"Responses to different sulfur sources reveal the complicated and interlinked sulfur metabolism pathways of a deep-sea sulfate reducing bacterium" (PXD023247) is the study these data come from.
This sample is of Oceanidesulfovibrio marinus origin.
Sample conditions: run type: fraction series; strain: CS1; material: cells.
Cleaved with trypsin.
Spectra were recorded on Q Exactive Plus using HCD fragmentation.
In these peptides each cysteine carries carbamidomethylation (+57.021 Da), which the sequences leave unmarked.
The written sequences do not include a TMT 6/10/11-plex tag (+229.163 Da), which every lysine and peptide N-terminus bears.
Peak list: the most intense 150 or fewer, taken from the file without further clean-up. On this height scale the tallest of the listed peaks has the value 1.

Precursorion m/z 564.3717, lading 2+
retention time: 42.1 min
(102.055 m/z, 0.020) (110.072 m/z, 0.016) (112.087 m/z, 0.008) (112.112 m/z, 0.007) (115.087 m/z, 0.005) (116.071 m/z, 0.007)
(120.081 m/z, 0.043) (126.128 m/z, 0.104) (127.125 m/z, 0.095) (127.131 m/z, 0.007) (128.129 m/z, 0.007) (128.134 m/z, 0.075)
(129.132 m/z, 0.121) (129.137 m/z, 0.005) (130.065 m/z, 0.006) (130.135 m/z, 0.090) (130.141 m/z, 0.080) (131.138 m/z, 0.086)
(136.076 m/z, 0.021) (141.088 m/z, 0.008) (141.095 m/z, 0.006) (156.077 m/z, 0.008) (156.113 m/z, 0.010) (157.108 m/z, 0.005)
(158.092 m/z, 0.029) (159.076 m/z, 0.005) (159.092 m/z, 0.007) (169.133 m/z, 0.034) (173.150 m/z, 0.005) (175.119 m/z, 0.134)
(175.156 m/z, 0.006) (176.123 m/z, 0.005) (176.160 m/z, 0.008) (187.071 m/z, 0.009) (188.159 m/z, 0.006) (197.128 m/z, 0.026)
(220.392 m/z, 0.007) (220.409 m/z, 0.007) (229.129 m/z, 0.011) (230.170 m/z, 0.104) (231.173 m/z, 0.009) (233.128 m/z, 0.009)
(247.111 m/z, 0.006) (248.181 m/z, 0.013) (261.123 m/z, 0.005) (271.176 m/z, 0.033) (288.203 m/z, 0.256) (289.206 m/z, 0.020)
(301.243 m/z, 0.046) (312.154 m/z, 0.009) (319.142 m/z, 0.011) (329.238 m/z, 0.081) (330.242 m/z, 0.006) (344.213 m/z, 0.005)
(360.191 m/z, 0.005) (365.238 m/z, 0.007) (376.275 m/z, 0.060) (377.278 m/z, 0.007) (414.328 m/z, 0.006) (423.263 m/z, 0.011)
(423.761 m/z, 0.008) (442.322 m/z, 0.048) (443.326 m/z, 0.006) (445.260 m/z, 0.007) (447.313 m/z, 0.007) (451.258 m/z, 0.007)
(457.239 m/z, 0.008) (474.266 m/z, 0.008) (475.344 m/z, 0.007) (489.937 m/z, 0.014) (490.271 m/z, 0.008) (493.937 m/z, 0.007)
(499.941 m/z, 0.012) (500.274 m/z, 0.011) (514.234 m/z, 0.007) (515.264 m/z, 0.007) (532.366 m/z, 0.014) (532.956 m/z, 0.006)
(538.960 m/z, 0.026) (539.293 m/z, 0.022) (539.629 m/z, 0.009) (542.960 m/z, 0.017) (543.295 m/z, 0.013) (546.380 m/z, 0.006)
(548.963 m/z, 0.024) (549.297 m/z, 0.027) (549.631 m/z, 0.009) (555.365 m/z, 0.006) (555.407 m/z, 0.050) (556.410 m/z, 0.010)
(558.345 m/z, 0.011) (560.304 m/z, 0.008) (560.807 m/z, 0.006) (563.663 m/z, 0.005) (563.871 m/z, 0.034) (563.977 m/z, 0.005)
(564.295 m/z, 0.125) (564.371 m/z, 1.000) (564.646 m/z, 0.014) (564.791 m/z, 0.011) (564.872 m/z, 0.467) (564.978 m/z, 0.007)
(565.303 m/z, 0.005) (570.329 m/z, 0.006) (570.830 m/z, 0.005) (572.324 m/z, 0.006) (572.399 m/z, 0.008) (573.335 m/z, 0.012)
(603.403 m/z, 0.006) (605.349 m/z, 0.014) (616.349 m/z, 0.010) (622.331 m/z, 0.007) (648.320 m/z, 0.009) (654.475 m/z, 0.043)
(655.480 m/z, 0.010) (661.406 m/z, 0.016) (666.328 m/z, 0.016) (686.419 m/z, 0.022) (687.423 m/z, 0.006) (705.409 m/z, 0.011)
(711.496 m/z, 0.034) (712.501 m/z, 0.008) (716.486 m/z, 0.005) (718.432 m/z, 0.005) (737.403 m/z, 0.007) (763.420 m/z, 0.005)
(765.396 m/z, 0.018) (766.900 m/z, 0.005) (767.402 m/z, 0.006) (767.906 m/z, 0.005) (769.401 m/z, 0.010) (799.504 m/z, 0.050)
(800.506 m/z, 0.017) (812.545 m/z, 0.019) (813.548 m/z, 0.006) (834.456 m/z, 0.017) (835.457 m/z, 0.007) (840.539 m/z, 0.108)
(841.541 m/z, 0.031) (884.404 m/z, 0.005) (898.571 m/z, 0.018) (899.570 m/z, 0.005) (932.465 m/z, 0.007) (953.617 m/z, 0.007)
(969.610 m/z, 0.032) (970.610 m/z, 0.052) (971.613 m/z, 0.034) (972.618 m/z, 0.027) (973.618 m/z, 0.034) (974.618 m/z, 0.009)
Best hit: VILVGEIR - very high
Elemental formula: C49[13C]4H95N12[15N]O13
Calculated mass: 1126.7277 Da
Protein match: PilT/PilU family type 4a pilus ATPase (DQK91_14980, A0A6P1ZDQ2)
Precursor neutral mass: 1126.729 Da
Order taken from the database: none
Fragment assignments: 102.055 immonium E | 112.087 immonium R-NH3 | 126.128 tag reporter | 127.125 tag reporter | 127.131 tag reporter | 128.129 tag reporter | 128.134 tag reporter | 129.132 tag reporter | 129.137 tag reporter | 130.135 tag reporter | 130.141 tag reporter | 131.138 tag reporter | 157.108 y1-H2O | 158.092 y1-NH3 | 159.076 int GE-CO | 175.119 y1 | 176.123 y1 iso1 | 187.071 int GE | 230.170 tag ion | 231.173 tag ion iso1 | 271.176 y2-NH3 | 288.203 y2 | 289.206 y2 iso1 | 301.243 a1 | 329.238 b1 | 330.242 b1 iso1 | 414.328 a2 | 442.322 b2 | 443.326 b2 iso1 | 457.239 y4-NH3 | 474.266 y4 | 555.365 p-H2O^2 | 555.407 b3 | 556.410 b3 iso1 | 564.371 p^2 | 564.872 p^2 iso1 | 573.335 y5 | 654.475 b4 | 655.480 b4 iso1 | 686.419 y6 | 687.423 y6 iso1 | 711.496 b5 | 712.501 b5 iso1 | 799.504 y7 | 800.506 y7 iso1 | 812.545 a6 | 813.548 a6 iso1 | 840.539 b6 | 841.541 b6 iso1 | 953.617 b7